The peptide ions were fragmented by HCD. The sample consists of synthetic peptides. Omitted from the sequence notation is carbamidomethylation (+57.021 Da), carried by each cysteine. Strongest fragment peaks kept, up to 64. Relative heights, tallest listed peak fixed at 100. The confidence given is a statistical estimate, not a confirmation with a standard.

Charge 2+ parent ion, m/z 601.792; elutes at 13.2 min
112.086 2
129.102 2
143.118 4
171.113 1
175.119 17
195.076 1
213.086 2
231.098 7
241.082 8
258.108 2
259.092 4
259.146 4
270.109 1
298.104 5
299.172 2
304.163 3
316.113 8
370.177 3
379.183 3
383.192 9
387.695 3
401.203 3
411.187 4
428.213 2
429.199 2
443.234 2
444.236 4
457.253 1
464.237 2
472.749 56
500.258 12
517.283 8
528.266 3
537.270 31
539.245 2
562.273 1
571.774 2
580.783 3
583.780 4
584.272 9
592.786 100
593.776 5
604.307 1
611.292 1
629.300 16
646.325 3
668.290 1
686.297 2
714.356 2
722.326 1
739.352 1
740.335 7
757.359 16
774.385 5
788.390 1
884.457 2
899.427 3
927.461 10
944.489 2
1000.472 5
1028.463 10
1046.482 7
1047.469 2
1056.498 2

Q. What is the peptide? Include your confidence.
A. EEGLQEGRER [99%]

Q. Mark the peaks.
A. 592.786: parent-18^2; 472.749: y8^2; 537.270: y9^2; 175.119: y1; 629.300: y5-17; 757.359: y6-17; 500.258: y4-17; 927.461: y8-17; 1028.463: b9; 241.082: b2-18; 517.283: y4; 316.113: b3; 231.098: a2; 1000.472: a9; 298.104: b3-18; 774.385: y6; 259.092: b2; 411.187: b4-18; 444.236: y7^2; 143.118: internal GL-28; 646.325: y5; 304.163: y2; 387.695: y6^2; 401.203: a4; 899.427: b8; 528.266: y9-18^2; 379.183: y6-17^2; 539.245: b5-18; 944.489: y8; 258.108: internal QE; 112.086: Imm-R-17; 686.297: b6; 299.172: internal GLQ; 429.199: b4; 443.234: y3-17; 428.213: internal EGLQ; 1056.498: y9-17; 464.237: y8-17^2; 668.290: b6-18; 171.113: internal GL

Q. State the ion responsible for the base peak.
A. The peak at m/z 592.786 is the ion parent-18^2, which here means the whole peptide after loss of water.

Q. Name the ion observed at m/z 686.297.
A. The peak at m/z 686.297 comes from b6, that is, the first 6 residues (EEGLQE), charge 1+.